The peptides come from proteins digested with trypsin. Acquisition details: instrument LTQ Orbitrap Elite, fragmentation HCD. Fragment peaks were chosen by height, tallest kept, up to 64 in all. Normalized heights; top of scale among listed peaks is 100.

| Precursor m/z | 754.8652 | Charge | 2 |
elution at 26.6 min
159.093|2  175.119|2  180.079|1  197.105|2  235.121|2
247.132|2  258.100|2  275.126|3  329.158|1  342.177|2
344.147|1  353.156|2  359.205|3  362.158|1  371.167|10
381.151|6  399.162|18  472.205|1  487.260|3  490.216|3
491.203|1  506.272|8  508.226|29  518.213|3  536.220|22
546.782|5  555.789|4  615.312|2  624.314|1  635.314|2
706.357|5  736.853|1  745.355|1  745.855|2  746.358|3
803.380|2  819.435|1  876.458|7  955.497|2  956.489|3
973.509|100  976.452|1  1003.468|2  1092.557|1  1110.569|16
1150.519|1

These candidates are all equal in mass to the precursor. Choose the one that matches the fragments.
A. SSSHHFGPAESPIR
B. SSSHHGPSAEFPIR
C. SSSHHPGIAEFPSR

C fits best.

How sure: confident, 99%
Fragment ions:
ion	m/z
y1	175.12
y3	359.21
y4	506.27
y5	635.31
y6	706.36
y7	819.44
y8	876.46
y9	973.51
y9++	487.26
y10	1110.57
y10++	555.79
y11++	624.31
b4	399.16
b5	536.22
b8	803.38
b10	1003.47
b11	1150.52
y3-NH3	342.18
y9-H2O	955.50
y9-NH3	956.49
y10-H2O	1092.56
y10-H2O++	546.78
y11-H2O++	615.31
b4-H2O	381.15
b5-H2O	518.21
a4	371.17
a5	508.23
precursor-H2O++	745.86
precursor-NH3++	746.36
int. HP	235.12
int. HH-CO	247.13
int. HH	275.13
int. SHH-H2O	344.15
int. SHH	362.16